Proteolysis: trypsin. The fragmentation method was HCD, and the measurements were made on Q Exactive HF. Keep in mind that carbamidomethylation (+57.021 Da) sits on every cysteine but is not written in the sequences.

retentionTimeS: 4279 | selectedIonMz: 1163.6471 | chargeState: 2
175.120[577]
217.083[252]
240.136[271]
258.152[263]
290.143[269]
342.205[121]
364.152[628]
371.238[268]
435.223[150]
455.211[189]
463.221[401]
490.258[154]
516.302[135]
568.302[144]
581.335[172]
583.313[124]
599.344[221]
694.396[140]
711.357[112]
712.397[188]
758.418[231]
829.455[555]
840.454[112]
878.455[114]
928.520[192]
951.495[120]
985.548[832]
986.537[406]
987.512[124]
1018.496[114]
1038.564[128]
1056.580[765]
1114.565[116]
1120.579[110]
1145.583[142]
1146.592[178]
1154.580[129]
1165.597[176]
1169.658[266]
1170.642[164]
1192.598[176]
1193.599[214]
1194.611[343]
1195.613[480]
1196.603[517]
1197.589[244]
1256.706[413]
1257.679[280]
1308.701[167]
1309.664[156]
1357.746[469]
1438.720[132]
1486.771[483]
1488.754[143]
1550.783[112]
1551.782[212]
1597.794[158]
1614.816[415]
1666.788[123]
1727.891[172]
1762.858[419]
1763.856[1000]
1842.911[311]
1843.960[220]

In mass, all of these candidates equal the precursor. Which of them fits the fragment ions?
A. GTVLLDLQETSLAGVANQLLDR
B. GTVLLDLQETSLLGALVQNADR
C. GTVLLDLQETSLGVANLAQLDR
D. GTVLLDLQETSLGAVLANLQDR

GTVLLDLQETSLAGVANQLLDR, option A.

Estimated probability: 99%
Fragment assignments: 175.12 = y1 | 290.14 = y2 | 758.42 = y6 | 829.46 = y7 | 928.52 = y8 | 985.55 = y9 | 1056.58 = y10 | 1169.66 = y11 | 1256.71 = y12 | 1357.75 = y13 | 1486.77 = y14 | 1614.82 = y15 | 599.34 = b6 | 1038.56 = y10-H2O | 1597.79 = y15-NH3 | 240.14 = b3-H2O | 581.34 = b6-H2O | 342.21 = int. LLD